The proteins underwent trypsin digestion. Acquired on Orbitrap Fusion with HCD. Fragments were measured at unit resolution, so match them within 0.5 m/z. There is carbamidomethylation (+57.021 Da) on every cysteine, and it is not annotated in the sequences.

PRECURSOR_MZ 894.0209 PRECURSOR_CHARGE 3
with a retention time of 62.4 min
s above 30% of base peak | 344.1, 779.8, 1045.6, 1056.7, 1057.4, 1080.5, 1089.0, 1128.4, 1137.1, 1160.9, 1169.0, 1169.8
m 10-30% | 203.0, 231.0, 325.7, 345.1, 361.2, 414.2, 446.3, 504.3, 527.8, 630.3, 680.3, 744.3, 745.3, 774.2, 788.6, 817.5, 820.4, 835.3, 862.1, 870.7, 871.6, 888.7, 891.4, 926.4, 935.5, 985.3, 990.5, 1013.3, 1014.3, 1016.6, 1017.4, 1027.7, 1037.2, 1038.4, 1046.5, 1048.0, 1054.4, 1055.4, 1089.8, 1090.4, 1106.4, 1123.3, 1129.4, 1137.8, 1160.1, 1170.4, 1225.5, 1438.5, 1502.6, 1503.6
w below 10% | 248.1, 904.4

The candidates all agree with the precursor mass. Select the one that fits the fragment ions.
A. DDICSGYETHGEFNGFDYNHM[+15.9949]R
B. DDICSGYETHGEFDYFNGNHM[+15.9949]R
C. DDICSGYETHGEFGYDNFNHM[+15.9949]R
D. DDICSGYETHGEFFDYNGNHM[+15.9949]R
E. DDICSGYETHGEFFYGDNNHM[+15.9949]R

Final answer: B, DDICSGYETHGEFDYFNGNHM[+15.9949]R. Count of matched b and y ions: 16 for A, 19 for B, 14 for C, 16 for D and 14 for E.

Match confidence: 0.99
Annotation: a2 at 203.0, b2 at 231.0, b3 at 344.1, y7^2 at 446.3, y8^2 at 527.8, y5 at 630.3, y6 at 744.3, y6 iso1 at 745.3, y19^3 at 779.8, y20^3 at 817.5, y13^2 at 820.4, y14^2 at 870.7, y7 at 891.4, y15-H2O^2 at 926.4, y15^2 at 935.5, a9 at 1013.3, y17^2 at 1045.6, y8 at 1054.4, y18^2 at 1089.0, y19^2 at 1169.0, y20^2 at 1225.5, y12 at 1502.6, y12 iso1 at 1503.6